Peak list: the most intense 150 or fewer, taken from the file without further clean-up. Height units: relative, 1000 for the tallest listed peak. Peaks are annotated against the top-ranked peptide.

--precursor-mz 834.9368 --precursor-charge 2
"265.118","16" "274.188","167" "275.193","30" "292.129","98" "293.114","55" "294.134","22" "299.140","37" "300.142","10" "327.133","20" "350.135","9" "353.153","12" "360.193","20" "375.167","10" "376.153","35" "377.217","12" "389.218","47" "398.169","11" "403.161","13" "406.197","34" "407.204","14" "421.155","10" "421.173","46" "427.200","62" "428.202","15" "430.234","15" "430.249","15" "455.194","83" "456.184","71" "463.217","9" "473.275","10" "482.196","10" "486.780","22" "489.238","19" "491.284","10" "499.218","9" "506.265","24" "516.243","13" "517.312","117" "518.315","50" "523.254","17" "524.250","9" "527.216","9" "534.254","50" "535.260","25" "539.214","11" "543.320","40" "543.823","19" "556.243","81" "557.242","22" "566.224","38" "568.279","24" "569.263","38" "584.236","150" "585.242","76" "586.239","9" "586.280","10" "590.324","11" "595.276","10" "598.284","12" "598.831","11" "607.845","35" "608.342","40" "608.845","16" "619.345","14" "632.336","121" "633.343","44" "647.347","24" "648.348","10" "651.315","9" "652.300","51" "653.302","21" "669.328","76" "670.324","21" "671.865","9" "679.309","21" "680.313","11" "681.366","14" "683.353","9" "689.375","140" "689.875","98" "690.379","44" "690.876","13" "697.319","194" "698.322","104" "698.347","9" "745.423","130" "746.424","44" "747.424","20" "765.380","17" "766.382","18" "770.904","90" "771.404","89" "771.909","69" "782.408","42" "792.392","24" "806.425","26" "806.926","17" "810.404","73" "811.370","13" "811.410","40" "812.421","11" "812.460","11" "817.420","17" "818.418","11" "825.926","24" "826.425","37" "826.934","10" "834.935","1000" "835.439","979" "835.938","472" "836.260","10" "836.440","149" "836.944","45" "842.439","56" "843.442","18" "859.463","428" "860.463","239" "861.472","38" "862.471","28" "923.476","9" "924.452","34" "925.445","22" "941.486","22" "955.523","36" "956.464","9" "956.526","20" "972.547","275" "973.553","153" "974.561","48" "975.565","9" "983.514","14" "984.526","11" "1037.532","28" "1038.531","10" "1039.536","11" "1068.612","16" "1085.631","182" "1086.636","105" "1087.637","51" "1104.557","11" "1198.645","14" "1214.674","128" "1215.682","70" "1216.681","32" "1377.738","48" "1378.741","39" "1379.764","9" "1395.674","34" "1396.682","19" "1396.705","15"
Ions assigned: 274.188 (y2 +VR), 389.218 (y3 +D), 517.312 (y4 +K), 632.336 (y5 +D), 745.423 (y6 +I), 859.463 (y7 +N), 430.234 (y7^2), 972.547 (y8 +I), 486.780 (y8^2), 1085.631 (y9 +L), 543.320 (y9^2), 1214.674 (y10 +E), 607.845 (y10^2), 1377.738 (y11 +Y), 689.375 (y11^2), 770.904 (y12^2 +Y), 806.425 (y13^2 +A), 292.129 (b3 +GAY), 455.194 (b4 +Y), 584.236 (b5 +E), 697.319 (b6 +L), 810.404 (b7 +I), 924.452 (b8 +N), 1037.532 (b9 +I), 1395.674 (b12 +DKD), 698.347 (b12^2), 842.439 (y7-NH3), 955.523 (y8-NH3), 1068.612 (y9-NH3), 598.831 (y10-H2O^2), 566.224 (b5-H2O), 679.309 (b6-H2O), 792.392 (b7-H2O), 427.200 (a4), 556.243 (a5), 669.328 (a6), 782.408 (a7), 825.926 (prec-H2O^2), 826.425 (prec-NH3^2), 834.935 (prec^2), 265.118 (YE-CO internal), 293.114 (YE internal), 299.140 (YY-CO internal), 327.133 (YY internal), 398.169 (AYY internal), 406.197 (YEL internal), 527.216 (AYYE internal), 569.263 (YYEL internal), 275.193 (y2+i), 300.142 (YY-CO internal+i), 407.204 (YEL internal+i), 428.202 (a4+i), 518.315 (y4+i), 543.823 (y9^2+i), 557.242 (a5+i), 585.242 (b5+i), 608.342 (y10^2+i), 608.845 (y10^2+2i), 633.343 (y5+i), 680.313 (b6-H2O+i), 689.875 (y11^2+i), 690.379 (y11^2+2i), 690.876 (y11^2+3i), 698.322 (b6+i), 746.424 (y6+i), 747.424 (y6+2i), 771.404 (y12^2+i), 771.909 (y12^2+2i), 806.926 (y13^2+i), 811.410 (b7+i), 812.421 (b7+2i), 835.439 (prec^2+i), 835.938 (prec^2+2i), 836.440 (prec^2+3i), 843.442 (y7-NH3+i), 860.463 (y7+i), 861.472 (y7+2i), 862.471 (y7+3i), 956.526 (y8-NH3+i), 973.553 (y8+i), 974.561 (y8+2i), 975.565 (y8+3i), 1038.531 (b9+i), 1039.536 (b9+2i), 1086.636 (y9+i), 1087.637 (y9+2i), 1215.682 (y10+i), 1216.681 (y10+2i), 1378.741 (y11+i), 1396.682 (b12+i)
Candidate peptides:
  GAYYELINIDKDVR [high, 99%]
Molecular formula: C75H117N19O24
Theoretical neutral mass: 1667.8519 Da
Precursor mass error: +4.3 ppm
Explained intensity: 88%
Backbone bonds with an ion: 12 of 13
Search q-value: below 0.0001
Neutral mass: 1667.859 Da
Residues whose order the peaks leave open: V13-R14

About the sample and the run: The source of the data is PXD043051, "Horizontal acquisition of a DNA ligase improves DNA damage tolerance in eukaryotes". Sample from Adineta vaga. The sample: material: whole animal soluble protein extract. The digest was prepared with trypsin. The measurements were made on timsTOF Pro.